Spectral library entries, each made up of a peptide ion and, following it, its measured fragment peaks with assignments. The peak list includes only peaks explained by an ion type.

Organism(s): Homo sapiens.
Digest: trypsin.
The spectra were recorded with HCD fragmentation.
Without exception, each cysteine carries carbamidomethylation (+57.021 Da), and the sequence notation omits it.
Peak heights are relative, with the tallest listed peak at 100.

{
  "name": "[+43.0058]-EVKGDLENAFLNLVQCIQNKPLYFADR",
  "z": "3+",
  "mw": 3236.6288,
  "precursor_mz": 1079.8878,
  "data": [[508.254, 10, "y4+"], [572.270, 10, "b5+"], [743.879, 9, "b13++"], [881.452, 100, "y7+"], [981.497, 11, "y16-NH3++"], [989.512, 10, "y25+++"], [989.847, 33, "y25+++ 13C"], [1009.555, 12, "y8+"], [1022.530, 25, "y26+++"], [1073.893, 10, "precursor-H2O+++"], [1074.223, 23, "precursor-NH3+++"], [1120.070, 11, "y18++"], [1123.594, 30, "y9+"], [1155.609, 22, "y19++"], [1212.624, 36, "y20++"], [1251.634, 41, "y10+"], [1277.166, 11, "y21++"], [1419.709, 57, "y24++"], [1524.776, 29, "y12+"], [1652.827, 24, "y13+"], [1653.828, 28, "y13+ 13C"]]
}
Est. probability: 98%

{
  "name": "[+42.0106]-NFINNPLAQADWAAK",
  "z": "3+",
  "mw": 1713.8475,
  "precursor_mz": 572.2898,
  "data": [[120.081, 55, "imm F"], [129.066, 5, "a1+"], [129.102, 17, "y1-H2O+"], [130.087, 6, "y1-NH3+"], [147.113, 7, "y1+"], [157.134, 5, "int. LA-CO"], [159.092, 18, "imm W"], [185.128, 7, "int. LA"], [200.102, 5, "int. AQ"], [218.150, 8, "y2+"], [228.134, 5, "int. IN"], [229.093, 5, "int. NN"], [233.165, 33, "int. FI-CO"], [258.123, 8, "int. WA"], [261.159, 6, "int. FI"], [276.134, 22, "a2+"], [286.119, 26, "b2-H2O+"], [289.187, 7, "y3+"], [304.129, 48, "b2+"], [342.178, 5, "int. INN"], [389.218, 13, "a3+"], [417.213, 35, "b3+"], [422.205, 5, "y8-NH3++"], [475.265, 24, "y4+"], [531.257, 18, "b4+"], [590.293, 17, "y5+"], [628.273, 18, "b5-NH3+"], [645.299, 100, "b5+"], [661.329, 29, "y6+"], [742.351, 14, "b6+"], [772.366, 16, "y7-NH3+"], [789.387, 37, "y7+"], [860.426, 99, "y8+"], [1070.566, 5, "y10+"]]
}
Est. probability: 99%